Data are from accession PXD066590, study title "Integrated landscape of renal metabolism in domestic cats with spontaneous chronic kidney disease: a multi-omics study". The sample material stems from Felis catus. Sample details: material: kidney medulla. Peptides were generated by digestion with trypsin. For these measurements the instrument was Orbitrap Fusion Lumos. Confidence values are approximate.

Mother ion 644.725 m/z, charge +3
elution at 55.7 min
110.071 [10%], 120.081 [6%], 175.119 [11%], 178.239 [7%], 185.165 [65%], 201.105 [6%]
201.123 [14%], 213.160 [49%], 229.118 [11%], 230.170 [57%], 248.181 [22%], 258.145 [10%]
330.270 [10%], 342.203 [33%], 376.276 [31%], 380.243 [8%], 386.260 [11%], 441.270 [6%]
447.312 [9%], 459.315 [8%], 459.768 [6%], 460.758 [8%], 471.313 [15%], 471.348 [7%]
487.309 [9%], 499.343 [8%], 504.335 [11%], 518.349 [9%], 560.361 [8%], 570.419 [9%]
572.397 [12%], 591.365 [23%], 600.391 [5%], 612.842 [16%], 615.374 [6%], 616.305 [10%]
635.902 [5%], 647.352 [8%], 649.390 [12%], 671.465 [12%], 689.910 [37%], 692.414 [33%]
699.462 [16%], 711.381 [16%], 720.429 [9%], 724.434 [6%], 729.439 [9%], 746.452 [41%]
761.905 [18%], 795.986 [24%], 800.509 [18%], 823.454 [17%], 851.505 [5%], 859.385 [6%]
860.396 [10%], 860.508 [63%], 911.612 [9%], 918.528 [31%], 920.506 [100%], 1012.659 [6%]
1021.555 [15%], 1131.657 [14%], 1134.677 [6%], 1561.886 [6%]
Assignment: LVEVIK(+229.16)TPMTSQK(+229.16)
Reliability: 0.99
Mods: a TMT 6/10/11-plex tag on K6 and a TMT 6/10/11-plex tag on K13 | Formula: C81[13C]8H156N18[15N]2O24S | Calculated mass: 1931.1531 Da | Matched intensity: 67% | Backbone bonds with an ion: 11 of 12 | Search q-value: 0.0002 | Protein match: 3-hydroxyacyl-CoA dehydrogenase (HADH, A0ABI7YAW0) | Protein positions: 186-198 | Taxon: Felis catus | Precursor neutral mass: 1931.153 Da
Fragment matches: 376.276 -> y1, 504.335 -> y2, 591.365 -> y3, 692.414 -> y4, 823.454 -> y5, 920.506 -> y6, 460.758 -> y6++, 1021.555 -> y7, 689.910 -> y8++, 746.452 -> y9++, 795.986 -> y10++, 860.508 -> y11++, 213.160 -> b2, 342.203 -> b3, 441.270 -> b4, 911.612 -> b6, 1012.659 -> b7, 487.309 -> y2-NH3, 851.505 -> y11-H2O++, 185.165 -> a2, 201.123 -> int(VE-CO), 229.118 -> int(VE), 459.315 -> int(K(+229.16)T), 471.348 -> int(IK(+229.16)), 570.419 -> int(VIK(+229.16)), 572.397 -> int(IK(+229.16)T), 671.465 -> int(VIK(+229.16)T), 699.462 -> int(EVIK(+229.16)), 230.170 -> cleaved tag